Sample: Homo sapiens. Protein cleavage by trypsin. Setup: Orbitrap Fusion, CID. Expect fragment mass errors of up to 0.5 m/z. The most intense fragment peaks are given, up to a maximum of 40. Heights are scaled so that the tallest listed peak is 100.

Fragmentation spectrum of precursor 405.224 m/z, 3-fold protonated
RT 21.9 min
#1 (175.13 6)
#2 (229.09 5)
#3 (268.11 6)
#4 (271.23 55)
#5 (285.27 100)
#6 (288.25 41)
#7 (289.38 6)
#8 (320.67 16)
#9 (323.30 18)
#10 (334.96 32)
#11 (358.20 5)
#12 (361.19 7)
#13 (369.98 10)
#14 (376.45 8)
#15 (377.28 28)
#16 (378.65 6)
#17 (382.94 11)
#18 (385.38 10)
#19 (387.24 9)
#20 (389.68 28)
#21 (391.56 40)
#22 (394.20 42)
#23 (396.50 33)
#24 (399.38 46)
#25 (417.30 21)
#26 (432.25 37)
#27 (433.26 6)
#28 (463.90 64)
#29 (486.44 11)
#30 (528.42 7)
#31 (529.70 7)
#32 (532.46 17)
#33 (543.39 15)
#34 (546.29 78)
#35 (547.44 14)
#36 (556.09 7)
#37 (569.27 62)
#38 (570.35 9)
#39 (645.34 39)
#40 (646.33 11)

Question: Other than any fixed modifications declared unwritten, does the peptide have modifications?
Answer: Yes, it is modified: a TMT 6/10/11-plex tag on the N-terminus.

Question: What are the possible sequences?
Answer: (tmt)-MAHVEELR 99%

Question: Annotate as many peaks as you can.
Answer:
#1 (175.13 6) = y1
#2 (229.09 5) = unassigned
#3 (268.11 6) = unassigned
#4 (271.23 55) = unassigned
#5 (285.27 100) = b3++ or y7+++
#6 (288.25 41) = y2
#7 (289.38 6) = unassigned
#8 (320.67 16) = unassigned
#9 (323.30 18) = y5++
#10 (334.96 32) = b4++
#11 (358.20 5) = unassigned
#12 (361.19 7) = b1
#13 (369.98 10) = unassigned
#14 (376.45 8) = unassigned
#15 (377.28 28) = unassigned
#16 (378.65 6) = unassigned
#17 (382.94 11) = y6-H2O++
#18 (385.38 10) = unassigned
#19 (387.24 9) = unassigned
#20 (389.68 28) = unassigned
#21 (391.56 40) = y6++
#22 (394.20 42) = unassigned
#23 (396.50 33) = unassigned
#24 (399.38 46) = unassigned
#25 (417.30 21) = y3
#26 (432.25 37) = b2
#27 (433.26 6) = b2 13C
#28 (463.90 64) = b6++
#29 (486.44 11) = unassigned
#30 (528.42 7) = unassigned
#31 (529.70 7) = unassigned
#32 (532.46 17) = unassigned
#33 (543.39 15) = unassigned
#34 (546.29 78) = y4
#35 (547.44 14) = y4 13C
#36 (556.09 7) = unassigned
#37 (569.27 62) = b3
#38 (570.35 9) = b3 13C
#39 (645.34 39) = y5
#40 (646.33 11) = y5 13C

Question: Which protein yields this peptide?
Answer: Zinc finger C4H2 domain-containing protein (ZC4H2, Q9NQZ6), residues 60 to 67.